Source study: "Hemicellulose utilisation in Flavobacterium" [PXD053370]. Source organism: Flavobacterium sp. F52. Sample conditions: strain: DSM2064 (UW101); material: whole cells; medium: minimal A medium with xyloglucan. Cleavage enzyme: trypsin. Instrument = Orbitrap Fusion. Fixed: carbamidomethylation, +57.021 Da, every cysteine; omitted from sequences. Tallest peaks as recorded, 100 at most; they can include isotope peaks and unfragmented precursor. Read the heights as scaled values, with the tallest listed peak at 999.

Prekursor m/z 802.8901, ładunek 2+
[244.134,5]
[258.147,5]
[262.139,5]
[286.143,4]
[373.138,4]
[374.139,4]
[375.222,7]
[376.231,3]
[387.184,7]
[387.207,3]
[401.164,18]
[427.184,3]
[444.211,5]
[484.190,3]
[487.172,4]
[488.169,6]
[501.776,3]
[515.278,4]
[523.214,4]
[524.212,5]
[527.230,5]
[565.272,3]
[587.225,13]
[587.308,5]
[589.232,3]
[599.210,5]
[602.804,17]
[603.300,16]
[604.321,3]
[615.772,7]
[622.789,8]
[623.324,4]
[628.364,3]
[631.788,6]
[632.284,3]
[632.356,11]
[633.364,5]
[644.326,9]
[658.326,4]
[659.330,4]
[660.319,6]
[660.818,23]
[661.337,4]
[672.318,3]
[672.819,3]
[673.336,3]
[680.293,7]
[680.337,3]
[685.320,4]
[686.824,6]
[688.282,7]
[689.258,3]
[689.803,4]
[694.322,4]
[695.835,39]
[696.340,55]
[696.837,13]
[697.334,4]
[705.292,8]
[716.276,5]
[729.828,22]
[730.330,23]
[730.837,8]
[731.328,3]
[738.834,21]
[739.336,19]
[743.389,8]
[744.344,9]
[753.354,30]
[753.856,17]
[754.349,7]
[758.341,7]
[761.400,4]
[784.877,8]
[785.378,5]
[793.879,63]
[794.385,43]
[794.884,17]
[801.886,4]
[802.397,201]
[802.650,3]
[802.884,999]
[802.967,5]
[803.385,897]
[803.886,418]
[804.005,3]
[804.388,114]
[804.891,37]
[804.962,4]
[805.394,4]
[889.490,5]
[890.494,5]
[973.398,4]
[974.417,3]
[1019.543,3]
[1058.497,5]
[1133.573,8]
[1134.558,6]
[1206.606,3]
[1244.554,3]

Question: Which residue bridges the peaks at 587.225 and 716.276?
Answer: They sit 129.051 apart, and that matches glutamate (E) (residue mass 129.043).

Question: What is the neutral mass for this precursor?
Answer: Result 1603.766 Da; calc: (m/z − 1.00728) × 2.

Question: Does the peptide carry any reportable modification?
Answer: No modification to report.

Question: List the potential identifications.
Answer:
1. VDADADEKEEKLDK, probability 0.90

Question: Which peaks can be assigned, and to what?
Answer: 262.14 is y2; 375.22 is y3; 632.36 is y5; 761.40 is y6; 889.49 is y7; 1133.57 is y9; 602.80 is y10++; 660.32 is y11++; 695.84 is y12++; 753.35 is y13++; 286.14 is b3; 401.16 is b4; 587.23 is b6; 716.28 is b7; 973.40 is b9; 615.77 is b11++; 672.32 is b12++; 729.83 is b13++; 244.13 is y2-H2O; 743.39 is y6-H2O; 686.82 is y12-H2O++; 744.34 is y13-H2O++; 258.15 is a3; 793.88 is precursor-H2O++; 802.88 is precursor++; 387.18 is EKE internal; 515.28 is KEEK internal; 633.36 is y5 iso1; 672.82 is b12++ iso1; 696.34 is y12++ iso1; 696.84 is y12++ iso2; 697.33 is y12++ iso3; 730.33 is b13++ iso1; 730.84 is b13++ iso2; 753.86 is y13++ iso1; 794.39 is precursor-H2O++ iso1; 794.88 is precursor-H2O++ iso2; 803.39 is precursor++ iso1; 803.89 is precursor++ iso2; 804.39 is precursor++ iso3

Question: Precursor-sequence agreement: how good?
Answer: We calculate m/z 802.8861, so the error is +4.9 ppm.

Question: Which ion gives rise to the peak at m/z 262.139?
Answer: You are looking at y2 at m/z 262.139, which corresponds to the last 2 residues (DK), charge 1+.

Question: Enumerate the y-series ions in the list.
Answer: y2, y3, y5, y6, y7, y9, y10, y11, y12 and y13.